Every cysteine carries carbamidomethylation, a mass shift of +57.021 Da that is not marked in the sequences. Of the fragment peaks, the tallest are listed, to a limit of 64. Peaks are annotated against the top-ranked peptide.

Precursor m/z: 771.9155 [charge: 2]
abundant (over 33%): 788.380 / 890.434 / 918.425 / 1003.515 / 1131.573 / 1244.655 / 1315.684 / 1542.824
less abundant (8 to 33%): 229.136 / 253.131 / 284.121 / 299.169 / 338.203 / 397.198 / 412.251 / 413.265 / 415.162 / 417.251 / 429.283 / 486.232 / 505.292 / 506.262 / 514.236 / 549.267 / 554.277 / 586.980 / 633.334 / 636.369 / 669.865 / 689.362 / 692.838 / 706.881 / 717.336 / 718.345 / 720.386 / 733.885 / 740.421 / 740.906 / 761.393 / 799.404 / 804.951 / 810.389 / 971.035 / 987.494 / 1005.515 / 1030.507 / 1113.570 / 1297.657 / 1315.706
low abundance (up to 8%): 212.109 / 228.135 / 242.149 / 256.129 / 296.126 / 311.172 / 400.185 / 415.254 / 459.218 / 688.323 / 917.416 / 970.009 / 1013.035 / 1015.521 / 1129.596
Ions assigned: [(1542.824, "parent"), (1003.515, "y8"), (1131.573, "y9"), (890.434, "y7"), (1244.655, "y10"), (761.393, "y6"), (299.169, "b3"), (412.251, "b4"), (1315.706, "y11"), (633.334, "y5"), (636.369, "b6-NH3"), (1113.570, "y9-H2O"), (417.251, "y3"), (228.135, "b2"), (459.218, "int(ESNK)")]
Peptide candidates:
  NLALQLEQESNKR	firm
Modified residues: none; Share of listed intensity explained: 47%; Protein's organism: Mus musculus; Measured neutral mass: 1541.816 Da; Residues the ladder does not order: N1-L2, E9-S10, N11-R13

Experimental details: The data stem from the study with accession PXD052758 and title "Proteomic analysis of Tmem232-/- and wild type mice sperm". Material from Mus musculus was analysed. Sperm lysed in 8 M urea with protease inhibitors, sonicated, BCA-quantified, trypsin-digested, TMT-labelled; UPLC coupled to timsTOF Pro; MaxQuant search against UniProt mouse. Conditions of this sample: material: sperm from caudal epididymis; time: 8 weeks old; multiplexed genotypes: Tmem232 knockout and wild type. Proteins were proteolysed with trypsin. Instrument: timsTOF Pro. Multiply charged fragments may be listed at their singly charged m/z, since the data were charge-deconvoluted.